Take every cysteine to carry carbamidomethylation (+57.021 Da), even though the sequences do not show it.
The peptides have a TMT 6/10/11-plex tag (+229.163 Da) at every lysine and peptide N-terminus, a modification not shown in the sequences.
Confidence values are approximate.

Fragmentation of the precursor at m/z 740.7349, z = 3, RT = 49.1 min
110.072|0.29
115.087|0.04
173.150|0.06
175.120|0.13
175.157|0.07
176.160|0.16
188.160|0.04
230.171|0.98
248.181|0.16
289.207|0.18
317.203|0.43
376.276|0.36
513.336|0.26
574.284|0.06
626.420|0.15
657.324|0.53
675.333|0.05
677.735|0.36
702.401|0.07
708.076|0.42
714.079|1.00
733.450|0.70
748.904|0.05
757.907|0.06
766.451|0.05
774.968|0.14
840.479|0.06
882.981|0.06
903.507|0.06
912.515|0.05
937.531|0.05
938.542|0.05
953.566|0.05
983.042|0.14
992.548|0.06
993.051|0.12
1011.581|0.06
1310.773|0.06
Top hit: SPCT(ph)PKEQQLHK 99%
Share of listed intensity explained: 63%
Cleavages seen: 7 of 11
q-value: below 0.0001
Taxon: Mus musculus
Precursor neutral mass: 2219.183 Da
Stretches of unproven order: P2-C3, P5-K6, E7-Q9
Ion assignments: y1 = 376.276, y2 = 513.336, y3 = 626.420, y6 = 1011.581, y8^2+ = 733.450, b1 = 317.203, b3 = 574.284, y9-H3PO4^2+ = 774.968, y11-H3PO4^2+ = 903.507, b4-H3PO4 = 657.324, b9-H3PO4^2+ = 748.904, a1 = 289.207, p-H3PO4^3+ = 708.076, PKEQQ internal = 840.479, PKEQQL internal = 953.566, imm H = 110.072, whole tag = 230.171

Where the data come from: Sample origin: Mus musculus. The sample: method: TMT labelled, phosphopeptide enrichment, LC-MS/MS. Digestion protease: trypsin. The peptide ions were fragmented by HCD.